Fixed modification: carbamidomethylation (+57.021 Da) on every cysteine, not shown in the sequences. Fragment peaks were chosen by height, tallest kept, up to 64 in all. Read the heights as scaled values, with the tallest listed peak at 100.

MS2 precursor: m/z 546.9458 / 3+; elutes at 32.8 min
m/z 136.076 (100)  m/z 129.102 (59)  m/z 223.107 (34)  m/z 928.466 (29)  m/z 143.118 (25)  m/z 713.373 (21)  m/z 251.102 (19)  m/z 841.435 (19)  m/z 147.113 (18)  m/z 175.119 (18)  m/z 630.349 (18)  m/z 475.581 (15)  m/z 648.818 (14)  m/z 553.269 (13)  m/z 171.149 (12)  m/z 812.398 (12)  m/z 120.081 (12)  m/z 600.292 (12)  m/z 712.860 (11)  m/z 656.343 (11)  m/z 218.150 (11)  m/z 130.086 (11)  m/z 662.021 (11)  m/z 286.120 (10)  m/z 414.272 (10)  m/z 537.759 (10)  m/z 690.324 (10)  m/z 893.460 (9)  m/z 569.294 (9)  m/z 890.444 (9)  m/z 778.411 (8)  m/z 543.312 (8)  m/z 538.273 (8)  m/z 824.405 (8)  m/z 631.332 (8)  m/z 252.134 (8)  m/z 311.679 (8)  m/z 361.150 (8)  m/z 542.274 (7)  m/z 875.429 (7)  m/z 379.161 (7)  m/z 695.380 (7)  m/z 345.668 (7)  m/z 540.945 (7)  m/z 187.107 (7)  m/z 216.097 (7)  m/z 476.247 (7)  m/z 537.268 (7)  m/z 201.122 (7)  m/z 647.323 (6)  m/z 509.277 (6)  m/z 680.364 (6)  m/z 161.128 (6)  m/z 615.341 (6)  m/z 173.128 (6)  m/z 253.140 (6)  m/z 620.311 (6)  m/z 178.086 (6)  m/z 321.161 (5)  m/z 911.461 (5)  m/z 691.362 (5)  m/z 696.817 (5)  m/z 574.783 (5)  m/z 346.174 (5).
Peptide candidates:
- DVKGSYVSIHSSGFR: confident, 99%
Modifications: none
Calculated monoisotopic mass: 1637.8162 Da
Mass error: -0.4 ppm
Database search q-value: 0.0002
From protein: Spliceosome RNA helicase DDX39B (DDX39B, Q13838)
Position in protein: 34-48
Residues whose order the peaks leave open: D1-V2, S5-V7, S8-I9, S11-F14
Fragment assignments: 120.081 is imm. F | 136.076 is imm. Y | 175.119 is y1 | 187.107 is a2 | 345.668 is y6(2+) | 379.161 is int. SSGF | 475.581 is y13(3+) | 540.945 is precursor-18(3+) | 553.269 is y5 | 620.311 is y11(2+) | 648.818 is y12(2+) | 690.324 is y6 | 712.860 is y13(2+) | 890.444 is y8

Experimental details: The sample is from Homo sapiens. Proteins were cut into peptides with trypsin. The peptide ions were fragmented by HCD; the mass spectrometer was Orbitrap Fusion Lumos.